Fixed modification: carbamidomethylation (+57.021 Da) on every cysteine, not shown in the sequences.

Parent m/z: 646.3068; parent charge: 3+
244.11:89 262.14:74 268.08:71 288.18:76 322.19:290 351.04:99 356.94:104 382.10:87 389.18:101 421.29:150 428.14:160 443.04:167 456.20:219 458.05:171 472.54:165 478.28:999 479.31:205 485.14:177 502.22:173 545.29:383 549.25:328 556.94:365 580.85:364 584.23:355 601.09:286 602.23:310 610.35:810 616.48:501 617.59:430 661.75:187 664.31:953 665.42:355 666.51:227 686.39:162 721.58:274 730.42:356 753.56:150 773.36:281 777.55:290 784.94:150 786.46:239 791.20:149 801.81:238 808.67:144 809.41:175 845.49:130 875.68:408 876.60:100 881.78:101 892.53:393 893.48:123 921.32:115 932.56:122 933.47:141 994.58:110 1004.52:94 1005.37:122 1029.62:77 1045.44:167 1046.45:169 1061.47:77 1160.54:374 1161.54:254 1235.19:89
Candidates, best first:
1. IVDQCSN(+0.98)GGLDLDAGVFR, probable, 90%
Formula: C81H129N23O30S
Calculated mass: 1935.8996 Da
Precursor mass error: -0.6 ppm
Intensity explained: 46%
Bond coverage: 10 of 17
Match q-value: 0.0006
Measured neutral mass: 1935.899 Da
Peak assignments:
244.11 89 ?
262.14 74 ?
268.08 71 ?
288.18 76 ?
322.19 290 y2
351.04 99 ?
356.94 104 ?
382.10 87 ?
389.18 101 ?
421.29 150 y3
428.14 160 ?
443.04 167 ?
456.20 219 b4
458.05 171 ?
472.54 165 ?
478.28 999 y4
479.31 205 y4 M+1
485.14 177 ?
502.22 173 ?
545.29 383 ?
549.25 328 y5
556.94 365 ?
580.85 364 b11(2+)
584.23 355 ?
601.09 286 ?
602.23 310 ?
610.35 810 ?
616.48 501 b5
617.59 430 ?
661.75 187 y13(2+)
664.31 953 y6
665.42 355 y6 M+1
666.51 227 ?
686.39 162 ?
721.58 274 b14-H2O(2+)
730.42 356 b14(2+)
753.56 150 ?
773.36 281 ?
777.55 290 y7
784.94 150 ?
786.46 239 ?
791.20 149 ?
801.81 238 ?
808.67 144 b16(2+)
809.41 175 ?
845.49 130 ?
875.68 408 ?
876.60 100 ?
881.78 101 ?
892.53 393 y8
893.48 123 y8 M+1
921.32 115 ?
932.56 122 b9
933.47 141 ?
994.58 110 ?
1004.52 94 ?
1005.37 122 ?
1029.62 77 ?
1045.44 167 b10
1046.45 169 ?
1061.47 77 ?
1160.54 374 b11
1161.54 254 b11 M+1
1235.19 89 ?

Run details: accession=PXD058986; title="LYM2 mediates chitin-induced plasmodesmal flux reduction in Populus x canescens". Species sampled: Populus tremula x Populus alba. The sample: strain: INRA 717-1B4; material: leaf; extract: chitin bead affinity pull-down, SDS-PAGE gel slice in-gel tryptic digest. Proteolytic enzyme: trypsin. The instrument in this experiment was LTQ Orbitrap Velos. Fragment m/z values are accurate only to about 0.5.